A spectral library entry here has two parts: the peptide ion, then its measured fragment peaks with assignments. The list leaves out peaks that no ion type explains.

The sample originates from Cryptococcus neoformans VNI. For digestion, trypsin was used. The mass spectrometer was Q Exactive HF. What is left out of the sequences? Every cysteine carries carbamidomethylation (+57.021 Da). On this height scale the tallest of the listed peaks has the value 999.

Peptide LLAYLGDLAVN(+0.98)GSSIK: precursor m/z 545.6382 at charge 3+
60.045 ... 18 [immonium S]
72.081 ... 556 [immonium V]
84.081 ... 13 [immonium K-NH3]
86.097 ... 999 [immonium L/I]
129.102 ... 35 [y1-H2O]
130.086 ... 14 [y1-NH3]
136.076 ... 39 [immonium Y]
143.118 ... 74 [int LG-CO]
147.113 ... 55 [y1]
157.133 ... 13 [int LA-CO]
171.113 ... 37 [int LG]
173.056 ... 20 [int GD]
183.113 ... 17 [int SI-H2O]
185.129 ... 22 [int LA]
199.180 ... 168 [a2]
201.123 ... 26 [int SI]
207.113 ... 17 [int AY-CO]
227.175 ... 140 [b2]
235.107 ... 41 [int AY]
260.197 ... 19 [y2]
286.139 ... 44 [int LGD]
298.212 ... 44 [b3]
348.191 ... 28 [int LAY]
353.192 ... 28 [y7++]
357.179 ... 14 [int GDLA]
433.281 ... 22 [a4]
434.260 ... 15 [y4]
449.204 ... 25 [int YLGD]
461.275 ... 36 [b4]
491.283 ... 51 [y5]
574.360 ... 22 [b5]
606.308 ... 365 [y6]
687.367 ... 16 [y7-H2O]
705.376 ... 158 [y7]
746.405 ... 64 [b7]
776.414 ... 21 [y8]
ID confidence: secure, 99%